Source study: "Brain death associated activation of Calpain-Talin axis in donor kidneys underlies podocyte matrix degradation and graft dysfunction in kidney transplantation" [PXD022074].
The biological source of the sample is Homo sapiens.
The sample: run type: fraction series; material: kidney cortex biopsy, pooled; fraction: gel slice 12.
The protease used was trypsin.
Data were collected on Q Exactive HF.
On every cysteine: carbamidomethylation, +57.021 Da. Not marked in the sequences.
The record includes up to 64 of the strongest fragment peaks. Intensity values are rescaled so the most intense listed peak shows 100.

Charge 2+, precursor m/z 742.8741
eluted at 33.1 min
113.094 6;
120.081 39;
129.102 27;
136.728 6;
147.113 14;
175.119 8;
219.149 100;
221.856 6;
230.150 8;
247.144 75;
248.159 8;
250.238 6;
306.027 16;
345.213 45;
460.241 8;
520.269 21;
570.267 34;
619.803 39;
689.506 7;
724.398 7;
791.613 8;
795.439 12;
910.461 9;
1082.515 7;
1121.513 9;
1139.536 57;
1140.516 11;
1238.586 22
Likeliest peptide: VFVGGDDFKSGQTK
Match probability: 99%
Runners-up: none close
Modifications: none | Calculated mass: 1483.7307 Da | Matched intensity: 78% | Bond coverage: 8 of 13 | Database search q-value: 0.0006 | From protein: Inositol-3-phosphate synthase 1 (ISYNA1, Q9NPH2) | Location: 297-310 | Protein's organism: Homo sapiens
Fragment assignments: imm F at 120.081, y1-H2O at 129.102, y1 at 147.113, a2 at 219.149, y2-H2O at 230.150, b2 at 247.144, y2 at 248.159, y5 at 520.269, y11^2 at 570.267, y12^2 at 619.803, y7 at 795.439, y8 at 910.461, y10 at 1082.515, y11-H2O at 1121.513, y11 at 1139.536, y12 at 1238.586